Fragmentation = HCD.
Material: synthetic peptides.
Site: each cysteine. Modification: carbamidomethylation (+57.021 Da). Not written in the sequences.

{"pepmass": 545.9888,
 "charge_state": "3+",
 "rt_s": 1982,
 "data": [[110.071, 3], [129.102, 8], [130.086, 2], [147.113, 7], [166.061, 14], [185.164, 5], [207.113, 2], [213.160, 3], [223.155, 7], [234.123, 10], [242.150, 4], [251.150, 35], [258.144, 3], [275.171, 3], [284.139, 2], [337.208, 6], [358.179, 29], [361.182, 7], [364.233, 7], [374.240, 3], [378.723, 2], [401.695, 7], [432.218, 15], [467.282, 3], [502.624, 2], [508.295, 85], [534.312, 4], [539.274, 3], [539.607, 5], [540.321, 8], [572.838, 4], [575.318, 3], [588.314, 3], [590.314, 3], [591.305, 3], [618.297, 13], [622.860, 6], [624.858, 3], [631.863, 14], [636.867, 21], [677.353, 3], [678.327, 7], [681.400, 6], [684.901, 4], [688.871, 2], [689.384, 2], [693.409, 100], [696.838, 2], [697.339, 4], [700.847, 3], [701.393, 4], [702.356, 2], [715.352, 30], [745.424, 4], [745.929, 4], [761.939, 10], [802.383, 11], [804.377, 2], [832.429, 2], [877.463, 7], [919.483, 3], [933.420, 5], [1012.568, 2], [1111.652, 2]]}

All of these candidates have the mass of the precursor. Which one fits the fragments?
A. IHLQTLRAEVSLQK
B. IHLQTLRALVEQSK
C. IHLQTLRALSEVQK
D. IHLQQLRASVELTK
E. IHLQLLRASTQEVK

Select C (IHLQTLRALSEVQK). Counting the matched b and y ions gives 12 for A, 10 for B, 14 for C, 8 for D and 8 for E.

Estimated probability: 0.99
Peak identities: 147.113 (y1); 275.171 (y2); 374.240 (y3); 590.314 (y5); 572.838 (y10 2+); 636.867 (y11 2+); 693.409 (y12 2+); 761.939 (y13 2+); 508.295 (y13 3+); 251.150 (b2); 364.233 (b3); 467.282 (b8 2+); 631.863 (b11 2+); 681.400 (b12 2+); 745.424 (b13 2+); 129.102 (y1-H2O); 130.086 (y1-NH3); 258.144 (y2-NH3); 684.901 (y12-NH3 2+); 622.860 (b11-H2O 2+); 223.155 (a2); 242.150 (internal LQ); 110.071 (Imm-H); 745.929 (b13 2+ M+1)